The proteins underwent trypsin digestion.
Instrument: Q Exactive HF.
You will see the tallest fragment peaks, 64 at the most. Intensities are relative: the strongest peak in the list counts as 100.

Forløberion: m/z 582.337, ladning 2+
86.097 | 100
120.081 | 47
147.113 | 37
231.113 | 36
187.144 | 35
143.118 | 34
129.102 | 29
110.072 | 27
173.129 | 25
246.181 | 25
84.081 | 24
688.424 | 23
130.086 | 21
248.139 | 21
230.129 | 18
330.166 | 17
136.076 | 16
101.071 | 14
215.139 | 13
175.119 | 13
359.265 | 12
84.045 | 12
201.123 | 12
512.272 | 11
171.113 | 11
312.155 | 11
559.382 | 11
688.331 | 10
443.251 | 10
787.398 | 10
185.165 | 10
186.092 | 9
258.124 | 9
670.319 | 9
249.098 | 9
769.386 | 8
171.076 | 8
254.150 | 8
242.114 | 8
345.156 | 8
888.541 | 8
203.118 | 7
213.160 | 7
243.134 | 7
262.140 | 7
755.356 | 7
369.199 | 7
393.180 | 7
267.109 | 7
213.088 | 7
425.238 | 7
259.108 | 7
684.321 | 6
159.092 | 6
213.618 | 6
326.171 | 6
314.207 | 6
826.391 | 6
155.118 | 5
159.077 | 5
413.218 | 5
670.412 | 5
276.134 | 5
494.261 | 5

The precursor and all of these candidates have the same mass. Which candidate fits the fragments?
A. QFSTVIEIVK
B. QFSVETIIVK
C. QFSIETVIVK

Answer: C
Matched b and y ions stand at 5 for A, 5 for B and 7 for C.

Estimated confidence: very high
Annotated peaks:
84.045,imm(E-H2O)
84.081,imm(K-NH3)
86.097,imm(L/I)
101.071,a(1)+
120.081,imm(F)
129.102,y(1)-H2O+
130.086,y(1)-NH3+
147.113,y(1)+
173.129,int SI-CO
185.165,int VI-CO
201.123,int SI
213.160,int VI
215.139,int IE-CO
243.134,int IE
246.181,y(2)+
248.139,a(2)+
258.124,b(2)-H2O+
259.108,b(2)-NH3+
276.134,b(2)+
312.155,int SIE-H2O
314.207,int TVI
330.166,int SIE
345.156,b(3)-H2O+
359.265,y(3)+
443.251,int IETV
559.382,y(5)+
670.412,y(6)-H2O+
688.331,b(6)-H2O+
688.424,y(6)+
787.398,b(7)-H2O+
888.541,y(8)+
Probable second peptide in the scan: GITITSAATTAAWEGHR/3 at m/z 581.63, with b(2)+ 171.113, y(1)+ 175.119, y(3)+ 369.199, y(5)+ 684.321, y(6)+ 755.356, y(7)+ 826.391